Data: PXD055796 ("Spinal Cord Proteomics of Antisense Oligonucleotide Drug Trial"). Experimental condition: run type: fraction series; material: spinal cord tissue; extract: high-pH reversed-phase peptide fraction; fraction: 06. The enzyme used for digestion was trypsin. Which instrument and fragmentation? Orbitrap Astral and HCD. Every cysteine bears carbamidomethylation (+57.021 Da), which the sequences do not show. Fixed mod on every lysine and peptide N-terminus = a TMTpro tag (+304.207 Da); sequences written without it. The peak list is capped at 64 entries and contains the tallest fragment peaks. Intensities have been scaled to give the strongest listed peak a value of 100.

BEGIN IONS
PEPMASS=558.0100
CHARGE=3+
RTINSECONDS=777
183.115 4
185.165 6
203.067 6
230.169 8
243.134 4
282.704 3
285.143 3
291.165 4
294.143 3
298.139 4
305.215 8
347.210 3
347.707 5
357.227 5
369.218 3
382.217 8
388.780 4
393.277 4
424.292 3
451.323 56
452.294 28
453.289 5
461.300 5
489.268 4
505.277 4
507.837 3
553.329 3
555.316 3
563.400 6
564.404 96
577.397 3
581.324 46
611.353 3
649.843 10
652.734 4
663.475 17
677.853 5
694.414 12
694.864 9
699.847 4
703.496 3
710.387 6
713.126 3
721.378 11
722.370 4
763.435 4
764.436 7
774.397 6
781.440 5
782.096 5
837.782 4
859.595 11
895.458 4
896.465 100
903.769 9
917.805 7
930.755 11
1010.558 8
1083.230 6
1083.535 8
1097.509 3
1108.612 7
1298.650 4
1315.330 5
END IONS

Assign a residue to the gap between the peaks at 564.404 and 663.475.
Here the gap is 99.071, a match for valine (V) with its residue mass of 99.068.

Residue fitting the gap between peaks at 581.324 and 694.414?
A difference of 113.090 is observed; it matches leucine or isoleucine (L/I), residue mass 113.084.

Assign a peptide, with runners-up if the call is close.
FEISDIVIK (0.99)

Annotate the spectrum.
m/z 203.067: internal SD
m/z 243.134: internal EI
m/z 282.704: y2 2+
m/z 305.215: tag ion
m/z 388.780: y4 2+
m/z 424.292: a1
m/z 451.323: y1
m/z 553.329: a2
m/z 564.404: y2
m/z 581.324: b2
m/z 663.475: y3
m/z 694.414: b3
m/z 763.435: b4-H2O
m/z 781.440: b4
m/z 896.465: b5
m/z 1108.612: b7

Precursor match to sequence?
The calculated m/z equals 558.0107; accordingly, the error equals -1.3 ppm.

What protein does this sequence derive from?
Phenylalanine--tRNA ligase beta subunit (FARSB, Q9NSD9), residues 475 to 483.

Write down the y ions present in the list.
y1, y2, y3 and y4.

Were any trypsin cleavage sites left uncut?
Zero missed sites.